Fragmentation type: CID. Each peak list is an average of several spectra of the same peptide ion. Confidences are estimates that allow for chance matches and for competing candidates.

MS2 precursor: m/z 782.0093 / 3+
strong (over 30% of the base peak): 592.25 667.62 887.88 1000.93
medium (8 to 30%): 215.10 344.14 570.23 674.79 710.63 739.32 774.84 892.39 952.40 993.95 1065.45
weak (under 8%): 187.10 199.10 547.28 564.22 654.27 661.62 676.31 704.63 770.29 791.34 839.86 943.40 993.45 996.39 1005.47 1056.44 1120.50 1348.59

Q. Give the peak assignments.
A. a2 = 187.10, b2 = 215.10, b3 = 344.14, y4 = 547.28, b5 = 570.23, y17^3 = 667.62, y11^2 = 674.79, y5 = 676.31, y18^3 = 710.63, y12^2 = 739.32, y13^2 = 774.84, y6 = 791.34, y15^2 = 887.88, y7 = 892.39, y16-H2O^2 = 943.40, y16^2 = 952.40, y17^2 = 1000.93, y8 = 1005.47, y18-H2O^2 = 1056.44, y18^2 = 1065.45, y9 = 1120.50, y11 = 1348.59

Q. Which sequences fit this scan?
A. DVEPEPEAEPMDLTDEEKDR (secure, 99%)